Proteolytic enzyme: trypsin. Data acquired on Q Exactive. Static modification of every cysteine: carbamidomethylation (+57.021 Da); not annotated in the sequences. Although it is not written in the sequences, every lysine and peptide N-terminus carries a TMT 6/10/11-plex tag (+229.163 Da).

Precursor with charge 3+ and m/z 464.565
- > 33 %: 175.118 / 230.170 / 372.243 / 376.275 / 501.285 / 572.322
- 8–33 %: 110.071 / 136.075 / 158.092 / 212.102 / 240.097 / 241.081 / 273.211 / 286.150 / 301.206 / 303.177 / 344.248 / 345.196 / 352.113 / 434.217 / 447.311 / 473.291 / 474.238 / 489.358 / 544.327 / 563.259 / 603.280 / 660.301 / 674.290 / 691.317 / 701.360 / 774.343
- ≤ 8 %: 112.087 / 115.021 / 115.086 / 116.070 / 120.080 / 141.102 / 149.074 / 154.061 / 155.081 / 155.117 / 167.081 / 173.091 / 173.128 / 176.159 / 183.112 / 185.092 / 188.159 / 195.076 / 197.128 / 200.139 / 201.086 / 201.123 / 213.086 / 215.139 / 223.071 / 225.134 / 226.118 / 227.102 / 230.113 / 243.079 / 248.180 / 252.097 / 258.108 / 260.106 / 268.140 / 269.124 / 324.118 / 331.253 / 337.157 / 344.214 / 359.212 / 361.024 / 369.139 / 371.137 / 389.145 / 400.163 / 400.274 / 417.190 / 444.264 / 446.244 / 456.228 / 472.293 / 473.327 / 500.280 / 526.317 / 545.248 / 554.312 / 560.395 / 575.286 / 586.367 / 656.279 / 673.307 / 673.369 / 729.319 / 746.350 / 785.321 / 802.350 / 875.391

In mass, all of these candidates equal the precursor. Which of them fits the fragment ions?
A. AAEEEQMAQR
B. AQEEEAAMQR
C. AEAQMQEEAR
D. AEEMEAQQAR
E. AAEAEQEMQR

Best fit: E

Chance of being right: 99%
Ion assignments: 501.29 b3, 372.24 b2, 175.12 y1, 230.17 whole tag, 572.32 b4, 301.21 b1, 240.10 internal-EQ-18, 473.29 a3, 563.26 y4, 434.22 y3, 286.15 y2-17, 674.29 y5-17, 691.32 y5, 273.21 a1, 303.18 y2, 544.33 a4, 344.25 a2, 701.36 b5, 158.09 y1-17, 673.37 a5, 112.09 imm(R-17), 545.25 y4-18, 337.16 y5-18^2+, 417.19 y3-17, 554.31 b4-18, 260.11 internal-MQ, 802.35 y6-18, 258.11 internal-EQ, 201.09 internal-AE, 389.15 internal-QEM, 173.09 internal-AE-28, 673.31 y5-18, 371.14 internal-QEM-18, 230.11 internal-EQ-28